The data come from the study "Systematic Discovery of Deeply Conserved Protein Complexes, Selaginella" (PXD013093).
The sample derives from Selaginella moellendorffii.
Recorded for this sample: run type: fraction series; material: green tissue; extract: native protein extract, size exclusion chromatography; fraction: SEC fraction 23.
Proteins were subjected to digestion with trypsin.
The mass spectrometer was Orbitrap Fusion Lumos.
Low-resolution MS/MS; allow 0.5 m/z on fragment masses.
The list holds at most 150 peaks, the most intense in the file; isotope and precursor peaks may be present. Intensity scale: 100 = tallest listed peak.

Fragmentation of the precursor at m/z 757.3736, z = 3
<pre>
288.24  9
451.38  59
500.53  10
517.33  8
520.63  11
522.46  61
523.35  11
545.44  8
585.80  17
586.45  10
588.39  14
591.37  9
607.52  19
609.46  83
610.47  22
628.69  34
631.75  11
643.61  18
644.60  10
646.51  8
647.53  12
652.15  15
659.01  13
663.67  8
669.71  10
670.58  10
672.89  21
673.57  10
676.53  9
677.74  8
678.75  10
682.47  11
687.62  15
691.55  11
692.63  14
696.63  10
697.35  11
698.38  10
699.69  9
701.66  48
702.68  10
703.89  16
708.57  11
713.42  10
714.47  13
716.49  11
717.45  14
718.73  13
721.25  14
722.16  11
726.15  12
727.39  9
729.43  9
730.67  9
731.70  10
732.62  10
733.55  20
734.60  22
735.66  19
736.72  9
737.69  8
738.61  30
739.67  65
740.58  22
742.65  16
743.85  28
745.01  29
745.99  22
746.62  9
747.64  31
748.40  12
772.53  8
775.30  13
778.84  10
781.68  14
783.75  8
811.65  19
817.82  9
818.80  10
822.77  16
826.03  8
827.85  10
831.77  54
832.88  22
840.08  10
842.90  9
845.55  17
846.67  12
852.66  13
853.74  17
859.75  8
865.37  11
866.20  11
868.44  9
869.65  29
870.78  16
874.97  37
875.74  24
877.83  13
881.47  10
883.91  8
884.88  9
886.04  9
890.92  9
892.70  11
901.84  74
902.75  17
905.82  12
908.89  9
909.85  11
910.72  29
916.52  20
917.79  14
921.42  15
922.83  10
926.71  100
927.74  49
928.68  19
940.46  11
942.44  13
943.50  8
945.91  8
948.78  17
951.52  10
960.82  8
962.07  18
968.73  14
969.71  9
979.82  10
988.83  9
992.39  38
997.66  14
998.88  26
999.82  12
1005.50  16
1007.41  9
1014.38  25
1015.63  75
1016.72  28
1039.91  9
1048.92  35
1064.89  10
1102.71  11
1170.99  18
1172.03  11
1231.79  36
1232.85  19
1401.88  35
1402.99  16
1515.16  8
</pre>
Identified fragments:
y3 +YLR 451.38
y4 +A 522.46
y5 +S 609.46
y7 +IF 869.65
y8 +G 926.71
y11++ +SEL 628.69
y16++ 877.83
y17++ +S 921.42
y18++ +W 1014.38
b5 517.33
b6 +A 588.39
b7 +E 717.45
b8 +Q 845.55
b9 +A 916.52
b10 +V 1015.63
b11 +S 1102.71
b12 +E 1231.79
b14 +LG 1401.88
b14++ 701.66
b16++ +IF 831.77
b17++ +S 874.97
b18++ +A 910.72
b19++ +Y 992.39
b20++ +L 1048.92
y7-NH3 852.66
b18-H2O++ 901.84
y4 isotope 523.35
y5 isotope 610.47
b8 isotope 846.67
y7 isotope 870.78
y8 isotope 927.74
b10 isotope 1016.72
b12 isotope 1232.85
b14 isotope 1402.99
Candidates:
  GGEWSAEQAVSELGIFSAYLR | 99%
Elemental formula: C102H152N26O33; Monoisotopic mass: 2269.1015 Da; Precursor mass error: -1.1 ppm; Explained intensity: 43%; Backbone bonds with an ion: 17 of 20; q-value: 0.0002; Order not shown by the fragments: G1-E3, I15-F16